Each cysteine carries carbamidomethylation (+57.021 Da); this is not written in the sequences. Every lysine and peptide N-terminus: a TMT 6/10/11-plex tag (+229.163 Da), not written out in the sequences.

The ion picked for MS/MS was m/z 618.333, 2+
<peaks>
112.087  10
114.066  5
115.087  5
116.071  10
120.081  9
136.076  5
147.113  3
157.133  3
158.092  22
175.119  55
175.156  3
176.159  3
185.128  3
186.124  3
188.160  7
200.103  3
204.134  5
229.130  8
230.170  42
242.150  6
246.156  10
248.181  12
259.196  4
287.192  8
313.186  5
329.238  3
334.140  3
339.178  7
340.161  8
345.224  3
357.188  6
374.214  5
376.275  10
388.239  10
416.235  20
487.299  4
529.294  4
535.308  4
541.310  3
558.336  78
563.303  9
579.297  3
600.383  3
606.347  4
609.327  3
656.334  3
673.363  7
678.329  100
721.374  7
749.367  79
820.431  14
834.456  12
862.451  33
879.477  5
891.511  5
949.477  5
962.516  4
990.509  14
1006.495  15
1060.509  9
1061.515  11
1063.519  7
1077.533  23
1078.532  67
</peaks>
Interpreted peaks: y1 175.119, y2 246.156, y3 374.214, y4 487.299, y5 558.336, y6 673.363, y7 820.431, y8 949.477, b1 287.192, b2 416.235, b3 563.303, b4 678.329, b5 749.367, b6 862.451, b7 990.509, y1-NH3 158.092, y2-NH3 229.130, y3-NH3 357.188, y5-NH3 541.310, y6-NH3 656.334, a1 259.196, a2 388.239, a3 535.308, a5 721.374, a6 834.456, a7 962.516, p-H2O++ 609.327, int(AL-CO) 157.133, int(AL) 185.128, int(QA) 200.103, int(LQ) 242.150, int(ALQ) 313.186, int(FDA) 334.140, Imm-R-NH3 112.087, Imm-F 120.081, tag ion 230.170
Plausible peptides:
  GEFDALQAR - 99%
Modified residues: only the fixed ones; Chemical formula: C51[13C]4H87N14[15N]O17; Explained intensity: 71%; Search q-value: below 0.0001; Protein match: Endoplasmic reticulum metallopeptidase 1 (ERMP1, Q7Z2K6); Species: Homo sapiens; Stretches of unproven order: none

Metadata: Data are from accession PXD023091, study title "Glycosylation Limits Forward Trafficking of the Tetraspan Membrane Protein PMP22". Source species: Homo sapiens. Peptides were produced with trypsin as the protease. The data were collected using HCD fragmentation.